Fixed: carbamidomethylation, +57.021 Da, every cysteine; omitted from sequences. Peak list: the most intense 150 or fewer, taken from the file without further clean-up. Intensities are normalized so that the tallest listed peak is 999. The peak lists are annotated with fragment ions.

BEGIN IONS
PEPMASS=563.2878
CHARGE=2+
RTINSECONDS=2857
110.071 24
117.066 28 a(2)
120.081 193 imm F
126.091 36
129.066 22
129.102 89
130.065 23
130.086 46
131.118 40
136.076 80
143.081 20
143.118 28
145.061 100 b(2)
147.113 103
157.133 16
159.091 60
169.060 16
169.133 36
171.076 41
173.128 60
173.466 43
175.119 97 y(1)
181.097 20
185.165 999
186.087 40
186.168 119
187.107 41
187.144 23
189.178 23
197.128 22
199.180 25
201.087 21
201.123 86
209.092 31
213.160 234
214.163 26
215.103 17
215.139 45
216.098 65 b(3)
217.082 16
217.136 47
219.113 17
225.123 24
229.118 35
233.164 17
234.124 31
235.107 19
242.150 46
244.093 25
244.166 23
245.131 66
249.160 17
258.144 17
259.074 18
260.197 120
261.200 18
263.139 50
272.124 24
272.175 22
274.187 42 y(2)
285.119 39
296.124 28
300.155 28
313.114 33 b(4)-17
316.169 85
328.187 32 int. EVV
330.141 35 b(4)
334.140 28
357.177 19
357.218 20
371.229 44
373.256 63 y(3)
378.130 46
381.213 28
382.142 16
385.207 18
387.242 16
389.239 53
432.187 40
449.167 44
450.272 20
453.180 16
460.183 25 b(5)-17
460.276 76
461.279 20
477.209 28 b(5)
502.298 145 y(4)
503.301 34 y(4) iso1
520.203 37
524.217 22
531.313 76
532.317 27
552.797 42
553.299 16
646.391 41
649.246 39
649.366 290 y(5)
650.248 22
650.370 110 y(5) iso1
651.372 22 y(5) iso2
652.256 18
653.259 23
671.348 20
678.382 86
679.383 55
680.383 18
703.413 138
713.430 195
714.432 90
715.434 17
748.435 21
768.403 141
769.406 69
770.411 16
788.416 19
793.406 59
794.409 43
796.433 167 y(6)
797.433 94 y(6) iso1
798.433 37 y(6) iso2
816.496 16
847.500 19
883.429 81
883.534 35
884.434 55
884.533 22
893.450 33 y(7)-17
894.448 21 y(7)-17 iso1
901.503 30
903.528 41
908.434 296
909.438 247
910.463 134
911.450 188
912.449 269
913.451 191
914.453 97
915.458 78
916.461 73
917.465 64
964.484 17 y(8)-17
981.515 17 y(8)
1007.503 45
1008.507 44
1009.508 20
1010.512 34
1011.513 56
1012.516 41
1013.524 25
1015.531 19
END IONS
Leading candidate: SGANFFEVVR, probability 99%
Intensity explained: 19% | Backbone bonds with an ion: 8 of 9 | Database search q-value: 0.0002 | Measured neutral mass: 1124.561 Da

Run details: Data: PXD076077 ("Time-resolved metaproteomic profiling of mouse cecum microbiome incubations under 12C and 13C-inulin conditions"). Digested with trypsin. The instrument in this experiment was Orbitrap Fusion; ions were fragmented by HCD.